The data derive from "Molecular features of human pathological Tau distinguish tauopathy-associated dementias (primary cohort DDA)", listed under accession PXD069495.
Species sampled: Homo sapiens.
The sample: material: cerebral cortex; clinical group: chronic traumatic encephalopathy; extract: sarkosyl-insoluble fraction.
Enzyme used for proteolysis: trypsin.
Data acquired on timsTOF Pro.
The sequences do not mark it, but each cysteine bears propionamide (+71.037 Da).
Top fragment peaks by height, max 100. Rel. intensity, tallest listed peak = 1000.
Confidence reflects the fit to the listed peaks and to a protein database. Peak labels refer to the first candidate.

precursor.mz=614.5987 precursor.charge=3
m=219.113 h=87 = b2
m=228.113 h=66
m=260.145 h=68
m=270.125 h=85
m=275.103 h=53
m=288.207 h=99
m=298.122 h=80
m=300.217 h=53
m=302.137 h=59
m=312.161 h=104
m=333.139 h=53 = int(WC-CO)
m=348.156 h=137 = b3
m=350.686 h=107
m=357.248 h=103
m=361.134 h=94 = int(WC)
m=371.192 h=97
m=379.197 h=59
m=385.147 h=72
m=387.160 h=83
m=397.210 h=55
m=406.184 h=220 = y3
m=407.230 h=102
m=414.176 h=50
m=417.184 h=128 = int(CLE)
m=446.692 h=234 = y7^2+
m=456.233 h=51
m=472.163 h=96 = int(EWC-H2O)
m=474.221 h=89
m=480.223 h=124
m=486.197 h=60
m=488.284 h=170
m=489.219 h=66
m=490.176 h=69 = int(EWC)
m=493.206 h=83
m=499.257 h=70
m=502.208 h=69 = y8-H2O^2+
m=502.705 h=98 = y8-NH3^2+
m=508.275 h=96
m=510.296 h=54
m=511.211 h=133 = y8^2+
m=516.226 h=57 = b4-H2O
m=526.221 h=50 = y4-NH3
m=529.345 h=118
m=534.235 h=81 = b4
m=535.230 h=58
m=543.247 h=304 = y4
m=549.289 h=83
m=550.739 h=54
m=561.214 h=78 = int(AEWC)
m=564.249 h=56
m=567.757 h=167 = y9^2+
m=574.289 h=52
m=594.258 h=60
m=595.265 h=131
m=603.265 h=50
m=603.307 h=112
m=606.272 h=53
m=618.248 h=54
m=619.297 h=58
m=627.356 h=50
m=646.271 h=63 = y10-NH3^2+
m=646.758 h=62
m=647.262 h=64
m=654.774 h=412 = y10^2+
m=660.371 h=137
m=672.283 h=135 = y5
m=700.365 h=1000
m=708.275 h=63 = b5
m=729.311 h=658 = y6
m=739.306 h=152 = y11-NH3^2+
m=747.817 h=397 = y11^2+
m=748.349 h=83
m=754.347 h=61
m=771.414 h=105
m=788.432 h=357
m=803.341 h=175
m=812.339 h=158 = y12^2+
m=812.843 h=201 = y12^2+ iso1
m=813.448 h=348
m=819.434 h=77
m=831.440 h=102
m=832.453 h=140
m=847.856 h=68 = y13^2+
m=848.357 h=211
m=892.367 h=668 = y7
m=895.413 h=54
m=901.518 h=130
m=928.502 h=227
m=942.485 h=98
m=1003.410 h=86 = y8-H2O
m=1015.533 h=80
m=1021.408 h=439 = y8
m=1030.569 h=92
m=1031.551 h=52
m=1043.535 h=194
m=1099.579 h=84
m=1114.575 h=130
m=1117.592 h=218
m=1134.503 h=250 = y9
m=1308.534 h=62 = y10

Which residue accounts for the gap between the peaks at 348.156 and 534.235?
With a residue mass of 186.079, tryptophan (W) matches the gap of 186.079.

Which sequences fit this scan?
- FAEWCLEYGEHGCR: very high

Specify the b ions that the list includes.
b2, b3, b4 and b5.

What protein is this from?
Glutathione S-transferase LANCL1 (LANCL1, O43813), residues 351 to 364.